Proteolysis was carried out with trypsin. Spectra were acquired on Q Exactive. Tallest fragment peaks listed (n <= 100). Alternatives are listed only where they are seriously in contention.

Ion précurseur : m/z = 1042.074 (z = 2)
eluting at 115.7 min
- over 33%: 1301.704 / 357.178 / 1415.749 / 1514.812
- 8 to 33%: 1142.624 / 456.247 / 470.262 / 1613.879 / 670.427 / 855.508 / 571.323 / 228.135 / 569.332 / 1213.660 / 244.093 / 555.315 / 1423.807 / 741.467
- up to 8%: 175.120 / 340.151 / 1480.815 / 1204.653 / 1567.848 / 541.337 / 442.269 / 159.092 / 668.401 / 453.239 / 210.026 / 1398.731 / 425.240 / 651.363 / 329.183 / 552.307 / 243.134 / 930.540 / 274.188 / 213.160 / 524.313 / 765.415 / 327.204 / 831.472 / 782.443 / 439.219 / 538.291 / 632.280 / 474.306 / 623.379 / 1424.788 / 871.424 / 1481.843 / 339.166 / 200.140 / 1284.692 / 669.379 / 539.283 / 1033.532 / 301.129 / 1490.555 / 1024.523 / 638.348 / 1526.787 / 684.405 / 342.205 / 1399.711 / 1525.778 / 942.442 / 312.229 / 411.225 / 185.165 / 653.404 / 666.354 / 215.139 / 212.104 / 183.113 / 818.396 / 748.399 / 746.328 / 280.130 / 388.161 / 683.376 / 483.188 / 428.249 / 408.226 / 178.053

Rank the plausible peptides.
INEIVVNPYWNAPVSIVR (almost certain)

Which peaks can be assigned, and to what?
159.092 [immonium W], 175.120 [y1+], 185.165 [int IV-CO], 200.140 [a2+], 212.104 [int NP], 213.160 [int IV], 215.139 [int EI-CO], 228.135 [b2+], 243.134 [int EI], 244.093 [int NE], 274.188 [y2+], 312.229 [int IVV], 329.183 [a3+], 339.166 [b3-H2O+], 340.151 [b3-NH3+], 342.205 [int EIV], 357.178 [b3+], 442.269 [a4+], 453.239 [b4-NH3+], 456.247 [int NEIV], 470.262 [b4+], 474.306 [y4+], 541.337 [a5+], 552.307 [b5-NH3+], 569.332 [b5+], 651.363 [y11++], 653.404 [y6-NH3+], 668.401 [b6+], 670.427 [y6+], 741.467 [y7+], 765.415 [b7-NH3+], 782.443 [b7+], 855.508 [y8+], 1204.653 [y10+], 1301.704 [y11+], 1398.731 [y12-NH3+], 1415.749 [y12+], 1514.812 [y13+], 1613.879 [y14+]
Likely interfering peptide: WNSESGPIAPDVFIPVAER/2 at m/z 1042.53, with 301.129 [b2+], 388.161 [b3+], 571.323 [y5+], 684.405 [y6+], 831.472 [y7+], 930.540 [y8+], 1142.624 [y10+], 1213.660 [y11+], 1423.807 [y13+], 1480.815 [y14+], 1567.848 [y15+]